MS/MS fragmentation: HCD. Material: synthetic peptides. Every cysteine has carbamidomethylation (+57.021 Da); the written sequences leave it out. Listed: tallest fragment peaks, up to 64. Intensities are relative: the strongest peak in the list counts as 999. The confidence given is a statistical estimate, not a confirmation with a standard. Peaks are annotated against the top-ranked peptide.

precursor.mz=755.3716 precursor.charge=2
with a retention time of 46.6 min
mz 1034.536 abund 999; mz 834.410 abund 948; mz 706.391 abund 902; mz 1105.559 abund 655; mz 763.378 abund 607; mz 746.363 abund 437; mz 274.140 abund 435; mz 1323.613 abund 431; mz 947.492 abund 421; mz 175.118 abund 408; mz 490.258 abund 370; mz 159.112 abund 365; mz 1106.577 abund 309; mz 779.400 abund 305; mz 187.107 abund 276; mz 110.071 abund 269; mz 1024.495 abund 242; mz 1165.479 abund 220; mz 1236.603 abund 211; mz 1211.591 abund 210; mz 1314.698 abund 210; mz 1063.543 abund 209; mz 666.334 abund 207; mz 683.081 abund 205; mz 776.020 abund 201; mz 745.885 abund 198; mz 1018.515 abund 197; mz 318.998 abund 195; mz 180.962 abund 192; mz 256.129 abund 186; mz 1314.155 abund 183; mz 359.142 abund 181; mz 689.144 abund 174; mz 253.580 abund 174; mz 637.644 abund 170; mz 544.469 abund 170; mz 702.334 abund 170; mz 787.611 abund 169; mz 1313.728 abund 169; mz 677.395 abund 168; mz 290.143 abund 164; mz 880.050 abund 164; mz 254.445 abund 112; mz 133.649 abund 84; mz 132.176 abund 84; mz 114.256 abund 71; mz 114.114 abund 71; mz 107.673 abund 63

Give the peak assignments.
175.12,y1
290.14,y2
490.26,y4
763.38,y6
834.41,y7
947.49,y8
1034.54,y9
1105.56,y10
1236.60,y11
187.11,b2
274.14,b3
256.13,b3-H2O
159.11,a2
746.36,parent-H2O²⁺

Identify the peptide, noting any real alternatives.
{"SVSMASLACISIDR": "99%"}

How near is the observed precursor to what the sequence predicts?
theoretical_mz=755.3736; error=-2.7 ppm.

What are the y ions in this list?
y1, y2, y4, y6, y7, y8, y9, y10 and y11.

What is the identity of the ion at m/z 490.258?
The ion observed at m/z 490.258 is y4. It represents the last 4 residues (SIDR), charge 1+.